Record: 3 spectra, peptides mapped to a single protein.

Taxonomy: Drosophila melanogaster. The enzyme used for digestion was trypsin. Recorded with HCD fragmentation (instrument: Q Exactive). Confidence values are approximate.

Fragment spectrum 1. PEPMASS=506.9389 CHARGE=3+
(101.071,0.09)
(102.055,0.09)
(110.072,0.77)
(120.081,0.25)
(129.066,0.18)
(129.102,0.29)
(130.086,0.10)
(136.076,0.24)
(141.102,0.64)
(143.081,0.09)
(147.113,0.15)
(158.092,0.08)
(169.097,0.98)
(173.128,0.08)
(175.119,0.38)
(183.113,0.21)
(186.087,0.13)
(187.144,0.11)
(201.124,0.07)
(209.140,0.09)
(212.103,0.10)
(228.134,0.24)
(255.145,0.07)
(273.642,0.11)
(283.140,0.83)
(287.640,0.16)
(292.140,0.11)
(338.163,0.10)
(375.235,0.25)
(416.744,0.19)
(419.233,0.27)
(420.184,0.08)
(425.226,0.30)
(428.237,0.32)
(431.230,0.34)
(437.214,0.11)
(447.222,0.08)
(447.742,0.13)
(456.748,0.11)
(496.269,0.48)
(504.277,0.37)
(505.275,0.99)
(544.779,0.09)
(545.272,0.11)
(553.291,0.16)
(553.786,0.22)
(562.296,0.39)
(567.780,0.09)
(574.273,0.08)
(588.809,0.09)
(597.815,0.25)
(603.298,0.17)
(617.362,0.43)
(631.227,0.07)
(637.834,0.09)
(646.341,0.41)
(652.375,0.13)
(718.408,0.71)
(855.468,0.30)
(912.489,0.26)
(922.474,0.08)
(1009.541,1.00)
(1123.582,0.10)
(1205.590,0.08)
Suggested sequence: AGVPANPGHTIESLR - 0.99
Assignments: 175.119 y1+, 375.235 y3+, 504.277 y4+, 617.362 y5+, 718.408 y6+, 855.468 y7+, 428.237 y7++, 912.489 y8+, 456.748 y8++, 1009.541 y9+, 505.275 y9++, 1123.582 y10+, 562.296 y10++, 597.815 y11++, 646.341 y12++, 431.230 y12+++, 129.066 b2+, 228.134 b3+, 158.092 y1-NH3+, 419.233 y7-H2O++, 447.742 y8-H2O++, 496.269 y9-H2O++, 553.291 y10-H2O++, 553.786 y10-NH3++, 588.809 y11-H2O++, 637.834 y12-NH3++, 101.071 a2+, 141.102 int. PA-CO, 169.097 int. PA, 173.128 int. SL-CO, 183.113 int. SL-H2O, 186.087 int. AN, 201.124 int. SL, 212.103 int. NP, 283.140 int. PAN, 292.140 int. PGH, 437.214 int. PANPG, 574.273 int. PANPGH, 102.055 imm E, 110.072 imm H

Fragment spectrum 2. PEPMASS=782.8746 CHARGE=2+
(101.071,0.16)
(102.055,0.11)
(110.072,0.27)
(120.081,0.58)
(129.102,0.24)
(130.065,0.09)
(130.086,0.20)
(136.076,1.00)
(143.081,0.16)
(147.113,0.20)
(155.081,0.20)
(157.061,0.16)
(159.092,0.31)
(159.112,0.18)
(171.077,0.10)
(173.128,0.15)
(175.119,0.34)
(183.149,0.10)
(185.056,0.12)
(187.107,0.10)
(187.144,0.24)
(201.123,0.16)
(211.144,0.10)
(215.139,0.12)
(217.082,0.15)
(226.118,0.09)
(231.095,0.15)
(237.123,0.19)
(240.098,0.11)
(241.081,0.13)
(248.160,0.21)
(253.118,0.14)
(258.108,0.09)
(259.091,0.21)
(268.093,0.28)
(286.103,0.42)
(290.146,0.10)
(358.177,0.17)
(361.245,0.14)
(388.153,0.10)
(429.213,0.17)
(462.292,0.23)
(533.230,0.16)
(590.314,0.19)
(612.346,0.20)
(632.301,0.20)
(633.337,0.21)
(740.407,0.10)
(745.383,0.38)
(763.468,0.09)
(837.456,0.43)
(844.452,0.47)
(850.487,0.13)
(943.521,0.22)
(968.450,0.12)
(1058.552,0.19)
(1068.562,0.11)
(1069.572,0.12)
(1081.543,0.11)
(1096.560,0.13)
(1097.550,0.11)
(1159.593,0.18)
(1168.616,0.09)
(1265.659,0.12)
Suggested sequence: EEFTDVVIVNEDR - 0.99
Assignments: 175.119 y1+, 290.146 y2+, 533.230 y4+, 632.301 y5+, 745.383 y6+, 844.452 y7+, 943.521 y8+, 1058.552 y9+, 1159.593 y10+, 259.091 b2+, 241.081 b2-H2O+, 388.153 b3-H2O+, 102.055 a1+, 231.095 a2+, 120.081 imm F

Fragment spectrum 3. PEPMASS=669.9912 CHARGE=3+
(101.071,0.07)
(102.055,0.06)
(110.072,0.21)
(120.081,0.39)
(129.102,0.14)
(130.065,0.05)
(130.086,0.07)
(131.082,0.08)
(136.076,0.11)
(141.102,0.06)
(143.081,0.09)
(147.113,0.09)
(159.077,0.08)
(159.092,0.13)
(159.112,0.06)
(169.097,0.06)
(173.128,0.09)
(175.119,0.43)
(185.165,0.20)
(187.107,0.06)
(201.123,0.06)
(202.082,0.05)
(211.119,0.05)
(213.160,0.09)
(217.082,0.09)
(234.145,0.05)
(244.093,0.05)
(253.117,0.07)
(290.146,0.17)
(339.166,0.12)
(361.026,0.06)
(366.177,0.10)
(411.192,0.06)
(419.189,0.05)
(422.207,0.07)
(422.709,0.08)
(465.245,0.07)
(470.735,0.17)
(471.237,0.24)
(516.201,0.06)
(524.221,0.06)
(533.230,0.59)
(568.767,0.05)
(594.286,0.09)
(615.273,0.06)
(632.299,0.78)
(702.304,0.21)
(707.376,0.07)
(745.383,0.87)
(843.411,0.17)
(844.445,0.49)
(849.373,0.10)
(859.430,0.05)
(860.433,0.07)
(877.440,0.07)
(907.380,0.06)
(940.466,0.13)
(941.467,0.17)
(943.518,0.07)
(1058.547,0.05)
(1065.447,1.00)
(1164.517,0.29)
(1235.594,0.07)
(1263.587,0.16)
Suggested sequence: SAEREEFTDVVIVNEDR - 0.99
Assignments: 175.119 y1+, 290.146 y2+, 419.189 y3+, 533.230 y4+, 632.299 y5+, 745.383 y6+, 844.445 y7+, 943.518 y8+, 1058.547 y9+, 159.077 b2+, 702.304 b6+, 849.373 b7+, 1065.447 b9+, 1164.517 b10+, 1263.587 b11+, 516.201 y4-NH3+, 615.273 y5-NH3+, 524.221 b9-H2O++, 131.082 a2+, 1235.594 a11+, 185.165 int. VI-CO, 213.160 int. VI, 217.082 int. TD, 244.093 int. NE, 102.055 imm E, 120.081 imm F

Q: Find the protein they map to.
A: Probable ribosome production factor 1 (CG6712, Q9VKB4).

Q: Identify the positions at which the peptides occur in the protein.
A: AGVPANPGHTIESLR (134-148), SAEREEFTDVVIVNEDR (229-245), EEFTDVVIVNEDR (233-245).

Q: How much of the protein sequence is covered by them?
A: The peptides cover 32 of the 394 residues, i.e. 8%.